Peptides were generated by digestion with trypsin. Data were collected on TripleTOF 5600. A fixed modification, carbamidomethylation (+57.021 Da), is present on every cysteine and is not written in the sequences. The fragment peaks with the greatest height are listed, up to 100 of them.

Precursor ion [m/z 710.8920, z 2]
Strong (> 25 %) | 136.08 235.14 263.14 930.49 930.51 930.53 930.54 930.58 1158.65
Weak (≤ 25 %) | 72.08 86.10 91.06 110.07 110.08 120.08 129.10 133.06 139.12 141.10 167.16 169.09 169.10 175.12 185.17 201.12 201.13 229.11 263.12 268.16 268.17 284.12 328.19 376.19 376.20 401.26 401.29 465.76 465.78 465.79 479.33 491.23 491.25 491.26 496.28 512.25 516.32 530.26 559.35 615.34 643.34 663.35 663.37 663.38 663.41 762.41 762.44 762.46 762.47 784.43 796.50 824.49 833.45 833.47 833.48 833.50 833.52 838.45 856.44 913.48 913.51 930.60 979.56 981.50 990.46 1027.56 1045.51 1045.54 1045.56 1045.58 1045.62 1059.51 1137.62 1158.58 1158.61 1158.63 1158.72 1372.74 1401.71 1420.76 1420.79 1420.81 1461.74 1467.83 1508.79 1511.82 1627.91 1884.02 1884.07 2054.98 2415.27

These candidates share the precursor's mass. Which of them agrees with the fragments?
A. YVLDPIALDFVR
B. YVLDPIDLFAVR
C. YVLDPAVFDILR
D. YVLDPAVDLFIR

C; YVLDPAVFDILR. How many b and y ions does each candidate match? 8 for A, 8 for B, 12 for C and 10 for D.

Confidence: 0.99
Peaks accounted for: imm. V 72.08; imm. L/I 86.10; imm. F 120.08; imm. Y 136.08; y1 175.12; a2 235.14; b2 263.14; int DPA 284.12; int VLD 328.19; int FDI 376.19; y3 401.29; y8 2+ 465.78; b4 491.25; y4 516.32; int PAVFD 530.26; int PAVFDI 643.34; y5 663.38; y6 762.46; y7 833.48; y8-NH3 913.51; y8 930.54; y9-H2O 1027.56; y9 1045.56; y10 1158.65; prec 1420.79